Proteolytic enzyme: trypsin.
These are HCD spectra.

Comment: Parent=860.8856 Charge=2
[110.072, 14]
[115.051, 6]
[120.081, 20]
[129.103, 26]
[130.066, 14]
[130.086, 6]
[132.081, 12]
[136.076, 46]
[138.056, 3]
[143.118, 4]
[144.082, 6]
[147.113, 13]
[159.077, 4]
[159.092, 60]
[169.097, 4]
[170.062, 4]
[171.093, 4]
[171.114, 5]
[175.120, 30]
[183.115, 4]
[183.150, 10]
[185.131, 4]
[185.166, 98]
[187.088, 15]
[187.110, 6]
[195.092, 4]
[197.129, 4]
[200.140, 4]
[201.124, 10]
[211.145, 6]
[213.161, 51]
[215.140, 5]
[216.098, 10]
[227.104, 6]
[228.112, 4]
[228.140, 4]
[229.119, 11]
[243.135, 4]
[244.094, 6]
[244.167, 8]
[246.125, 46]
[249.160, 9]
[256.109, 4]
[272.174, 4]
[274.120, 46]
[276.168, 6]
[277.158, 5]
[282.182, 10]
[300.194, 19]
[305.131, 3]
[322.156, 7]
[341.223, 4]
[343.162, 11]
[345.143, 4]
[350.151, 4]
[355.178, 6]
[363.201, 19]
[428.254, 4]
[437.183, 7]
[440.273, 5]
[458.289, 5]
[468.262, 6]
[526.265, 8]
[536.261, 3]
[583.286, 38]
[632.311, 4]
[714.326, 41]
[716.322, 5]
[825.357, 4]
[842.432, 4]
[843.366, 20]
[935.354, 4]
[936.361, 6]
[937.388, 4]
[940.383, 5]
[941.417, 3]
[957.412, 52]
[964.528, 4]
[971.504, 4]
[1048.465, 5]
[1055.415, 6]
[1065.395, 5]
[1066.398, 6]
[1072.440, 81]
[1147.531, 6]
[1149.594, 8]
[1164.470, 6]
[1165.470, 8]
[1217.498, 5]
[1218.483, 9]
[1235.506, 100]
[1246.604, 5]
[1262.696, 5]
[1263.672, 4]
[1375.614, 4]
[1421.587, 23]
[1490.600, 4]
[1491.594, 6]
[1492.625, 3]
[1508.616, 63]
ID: LVSWYDNEMGYSTR (firm, 99%)
Mods: none | Chemical formula: C76H109N19O25S | Monoisotopic mass: 1719.7563 Da | Precursor mass error: +0.2 ppm | Intensity explained: 70% | Cleavages seen: 12 of 13 | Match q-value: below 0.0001 | Measured neutral mass: 1719.757 Da | Stretches of unproven order: L1-V2
Matched peaks: {"136.076": "Y immonium", "159.092": "W immonium", "169.097": "internal-VS-H2O", "175.120": "y1", "185.166": "a2", "187.110": "internal-VS", "213.161": "b2", "216.098": "internal-NE-CO", "244.094": "internal-NE", "246.125": "internal-SW-CO", "256.109": "internal-SW-H2O", "274.120": "internal-SW", "276.168": "y2", "282.182": "b3-H2O", "300.194": "b3", "322.156": "internal-WY-CO", "350.151": "internal-WY", "363.201": "y3", "437.183": "internal-SWY", "468.262": "b4-H2O", "526.265": "y4", "583.286": "y5", "714.326": "y6", "825.357": "y7-H2O", "843.366": "y7", "940.383": "y8-NH3", "957.412": "y8", "1055.415": "y9-NH3", "1072.440": "y9", "1217.498": "y10-H2O", "1218.483": "y10-NH3", "1235.506": "y10", "1421.587": "y11", "1490.600": "y12-H2O", "1491.594": "y12-NH3", "1508.616": "y12"}